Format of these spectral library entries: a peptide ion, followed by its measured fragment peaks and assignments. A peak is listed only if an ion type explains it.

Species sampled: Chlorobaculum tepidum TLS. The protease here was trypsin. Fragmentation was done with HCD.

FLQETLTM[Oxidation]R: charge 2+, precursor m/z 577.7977
187.144 <3> <TL-CO internal>
215.139 <2> <TL internal>
230.113 <4> <QE-CO internal>
233.165 <100> <a2+>
240.098 <4> <QE-H2O internal>
242.150 <12> <LQ internal>
258.109 <10> <QE internal>
258.156 <4> <y2-CH4SO+>
261.160 <26> <b2+>
319.171 <3> <y5++>
322.155 <7> <y2+>
359.156 <3> <QET internal>
359.204 <11> <y3-CH4SO+>
371.191 <3> <LQE internal>
389.219 <9> <b3+>
406.177 <3> <y3-NH3+>
423.202 <32> <y3+>
438.716 <41> <y7-H2O++>
447.720 <3> <y7++>
472.288 <12> <y4-CH4SO+>
518.261 <3> <b4+>
536.286 <19> <y4+>
573.336 <35> <y5-CH4SO+>
637.334 <39> <y5+>
702.378 <56> <y6-CH4SO+>
748.367 <4> <y6-H2O+>
766.376 <55> <y6+>
830.436 <85> <y7-CH4SO+>
876.425 <6> <y7-H2O+>
877.410 <17> <y7-NH3+>
894.434 <60> <y7+>
943.520 <6> <y8-CH4SO+>
1007.517 <7> <y8+>
Probability: 99%

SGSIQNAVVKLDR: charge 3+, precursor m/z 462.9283
183.113 <7> <SI-H2O internal>
186.087 <12> <NA internal>
201.123 <19> <SI internal>
214.082 <12> <b3-H2O+>
232.093 <19> <b3+>
285.158 <7> <NAV internal>
290.145 <9> <y2+>
314.146 <10> <QNA internal>
327.166 <8> <b4-H2O+>
403.230 <19> <y3+>
449.261 <8> <y8-NH3++>
457.775 <14> <y8++>
512.799 <35> <y9-H2O++>
513.294 <56> <y9-NH3++>
521.805 <20> <y9++>
531.325 <41> <y4+>
569.341 <100> <y10-H2O++>
630.394 <60> <y5+>
729.462 <34> <y6+>
800.499 <26> <y7+>
897.517 <7> <y8-NH3+>
914.542 <40> <y8+>
1025.575 <11> <y9-NH3+>
1042.606 <14> <y9+>
Probability: 99%

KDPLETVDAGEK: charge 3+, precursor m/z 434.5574
183.149 <26> <PL-CO internal>
185.092 <6> <DP-CO internal>
187.071 <26> <DA internal>
201.123 <6> <TV internal>
211.144 <17> <PL internal>
213.087 <13> <DP internal>
215.102 <5> <VD internal>
226.118 <17> <b2-H2O+>
227.102 <6> <b2-NH3+>
244.093 <17> <DAG internal>
244.129 <33> <b2+>
258.109 <4> <AGE internal>
258.145 <14> <y2-H2O+>
276.155 <10> <y2+>
316.151 <6> <y3-NH3+>
326.171 <8> <DPL internal>
333.177 <39> <y3+>
340.187 <21> <PLE internal>
341.182 <15> <b3+>
404.214 <61> <y4+>
426.271 <4> <a4+>
441.233 <6> <PLET internal>
454.266 <36> <b4+>
455.213 <5> <DPLE internal>
501.232 <7> <y5-H2O+>
519.241 <100> <y5+>
583.310 <23> <b5+>
618.310 <29> <y6+>
666.346 <20> <b6-H2O+>
684.356 <19> <b6+>
719.358 <25> <y7+>
830.391 <8> <y8-H2O+>
Probability: 99%

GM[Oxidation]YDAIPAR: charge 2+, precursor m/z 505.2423
187.071 <2> <DA internal>
205.064 <42> <b2+>
279.098 <4> <YD internal>
304.130 <4> <b3-CH4SO+>
325.198 <3> <y3-H2O+>
326.183 <18> <y3-NH3+>
343.209 <61> <y3+>
350.135 <7> <YDA internal>
419.157 <5> <b4-CH4SO+>
456.293 <19> <y4+>
473.244 <11> <prec-CH4SO++>
490.194 <4> <b5-CH4SO+>
527.331 <58> <y5+>
603.277 <4> <b6-CH4SO+>
642.357 <51> <y6+>
805.420 <100> <y7+>
Probability: 95%

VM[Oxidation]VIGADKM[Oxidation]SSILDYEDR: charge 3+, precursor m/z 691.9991
201.123 <30> <SI internal>
219.115 <39> <a2+>
247.111 <87> <b2+>
290.145 <45> <y2+>
346.179 <54> <b3+>
582.253 <76> <y4+>
697.278 <56> <y5+>
808.372 <43> <y14++>
810.364 <100> <y6+>
923.451 <36> <y7+>
1097.510 <67> <y9+>
1180.543 <38> <y10-CH4SO+>
Probability: 99%

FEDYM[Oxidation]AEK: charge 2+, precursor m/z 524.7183
249.123 <100> <a2+>
258.144 <7> <y2-H2O+>
277.118 <33> <b2+>
279.097 <11> <DY internal>
347.193 <21> <y3+>
392.145 <8> <b3+>
426.133 <10> <DYM[Oxidation] internal>
430.231 <11> <y4-CH4SO+>
593.297 <12> <y5-CH4SO+>
657.292 <23> <y5+>
708.320 <62> <y6-CH4SO+>
772.318 <63> <y6+>
837.362 <30> <y7-CH4SO+>
883.352 <9> <y7-H2O+>
901.360 <43> <y7+>
Probability: 99%